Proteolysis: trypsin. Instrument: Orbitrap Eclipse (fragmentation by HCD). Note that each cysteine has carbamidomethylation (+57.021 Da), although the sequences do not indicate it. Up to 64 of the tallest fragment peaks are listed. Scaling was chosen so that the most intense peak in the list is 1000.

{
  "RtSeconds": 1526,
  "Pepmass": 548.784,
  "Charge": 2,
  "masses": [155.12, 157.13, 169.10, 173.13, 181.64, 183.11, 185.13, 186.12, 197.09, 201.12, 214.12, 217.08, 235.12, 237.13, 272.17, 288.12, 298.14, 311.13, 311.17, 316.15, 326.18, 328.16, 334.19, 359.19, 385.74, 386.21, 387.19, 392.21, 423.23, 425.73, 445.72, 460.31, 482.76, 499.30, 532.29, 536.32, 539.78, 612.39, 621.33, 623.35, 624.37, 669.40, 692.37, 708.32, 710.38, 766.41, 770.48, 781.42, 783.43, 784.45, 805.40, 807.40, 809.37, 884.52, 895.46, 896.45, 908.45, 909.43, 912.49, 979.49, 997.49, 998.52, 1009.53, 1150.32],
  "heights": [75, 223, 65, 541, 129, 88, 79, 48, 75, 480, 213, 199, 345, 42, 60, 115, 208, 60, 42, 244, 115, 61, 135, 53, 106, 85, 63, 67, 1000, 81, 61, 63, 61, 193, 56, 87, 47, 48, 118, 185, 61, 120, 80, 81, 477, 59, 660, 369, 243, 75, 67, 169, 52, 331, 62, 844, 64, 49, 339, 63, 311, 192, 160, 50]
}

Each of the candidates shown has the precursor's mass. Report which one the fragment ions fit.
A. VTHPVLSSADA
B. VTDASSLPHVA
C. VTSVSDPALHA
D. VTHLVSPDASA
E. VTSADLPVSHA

B; VTDASSLPHVA. b and y ions that find a matching peak: 3 for A, 12 for B, 3 for C, 3 for D and 6 for E.

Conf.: 0.99
Annotated peaks: y3 at 326.18, y4 at 423.23, y5 at 536.32, y6 at 623.35, y7 at 710.38, y8 at 781.42, y9 at 896.45, y10 at 997.49, b2 at 201.12, b3 at 316.15, b4 at 387.19, b9 at 908.45, y7-H2O at 692.37, y10-H2O at 979.49, b2-H2O at 183.11, b3-H2O at 298.14, b9-H2O^2+ at 445.72, a2 at 173.13, a4 at 359.19, p-H2O^2+ at 539.78, internal-TD at 217.08, internal-PH at 235.12, internal-HV at 237.13, internal-TDA at 288.12, internal-PHV at 334.19